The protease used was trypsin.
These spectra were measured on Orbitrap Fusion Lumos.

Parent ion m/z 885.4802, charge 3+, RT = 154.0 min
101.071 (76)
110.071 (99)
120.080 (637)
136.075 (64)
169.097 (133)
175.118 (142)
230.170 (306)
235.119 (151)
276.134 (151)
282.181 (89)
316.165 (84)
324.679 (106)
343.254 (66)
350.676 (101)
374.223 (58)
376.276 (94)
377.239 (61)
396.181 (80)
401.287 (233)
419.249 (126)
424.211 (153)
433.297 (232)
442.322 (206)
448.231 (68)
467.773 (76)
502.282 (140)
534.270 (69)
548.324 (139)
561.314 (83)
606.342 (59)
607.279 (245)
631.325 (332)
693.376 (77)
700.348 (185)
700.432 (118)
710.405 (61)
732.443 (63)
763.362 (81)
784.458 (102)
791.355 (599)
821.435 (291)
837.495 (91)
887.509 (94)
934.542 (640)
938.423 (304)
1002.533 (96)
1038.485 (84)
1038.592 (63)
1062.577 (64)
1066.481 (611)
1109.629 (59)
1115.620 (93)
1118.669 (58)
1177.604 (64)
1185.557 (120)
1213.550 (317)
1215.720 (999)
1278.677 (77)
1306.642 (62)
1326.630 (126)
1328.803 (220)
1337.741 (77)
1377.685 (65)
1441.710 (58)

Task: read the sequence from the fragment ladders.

The precursor ion at m/z 885.4802 carries charge 3+, so its neutral mass is 2653.419 Da.

The y ions, taken from the C-terminus, build up from water plus a proton (19.018):
y1 175.118: +156.100 = R
y3 401.287: +226.169 = tentatively L/I + L/I
y 700.432: +299.145 = perhaps L/I + W (order unknown)
y 837.495: +137.063 = H
y 934.542: +97.047 = P
y 1118.669: +184.127 = perhaps A + L/I (order unknown)
y 1215.720: +97.051 = P
y 1328.803: +113.083 = L/I
Last y ion to whole peptide (MH+): 1325.62 = a stretch that the mass alone does not identify

b-ion ladder, read starting at the N-terminus, from a single proton (1.007):
b2 374.223: +373.216 = perhaps G + S, after taking off the terminal +229.16 (order unknown)
b3 502.282: +128.059 = Q
b4 631.325: +129.043 = E
b5 791.355: +160.030 = C(+57.02)
b6 938.423: +147.068 = F
b7 1066.481: +128.058 = Q
b8 1213.550: +147.069 = F
b9 1326.630: +113.080 = L/I

From these steps alone: <373.216>QEC(cam)FQFLLP<184.127>PH<299.145><226.169>R. L = Leu or Ile.

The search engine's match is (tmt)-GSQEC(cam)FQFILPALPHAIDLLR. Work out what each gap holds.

- (tmt)-GS: calculated 373.216, observed 373.216
- AL: calculated 184.121, observed 184.127
- AID: calculated 299.148, observed 299.145
- LL: calculated 226.168, observed 226.169
The whole peptide comes to 2653.425 Da, against 2653.419 measured.

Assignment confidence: very high, 99%
Peak annotations: 1215.720 (y11), 934.542 (y8), 120.080 (imm. F), 1066.481 (b7), 791.355 (b5), 631.325 (b4), 1213.550 (b8), 230.170 (tag ion), 938.423 (b6), 401.287 (y3), 1328.803 (y12), 235.119 (internal PH), 276.134 (internal FQ), 175.118 (y1), 502.282 (b3), 169.097 (internal PA), 419.249 (y7^2), 1326.630 (b9), 1185.557 (a8), 700.432 (y6), 110.071 (imm. H), 837.495 (y7), 282.181 (internal LPA), 1038.485 (a7), 763.362 (a5), 467.773 (y8^2), 101.071 (imm. Q), 534.270 (internal PHAID), 374.223 (b2), 1118.669 (y10)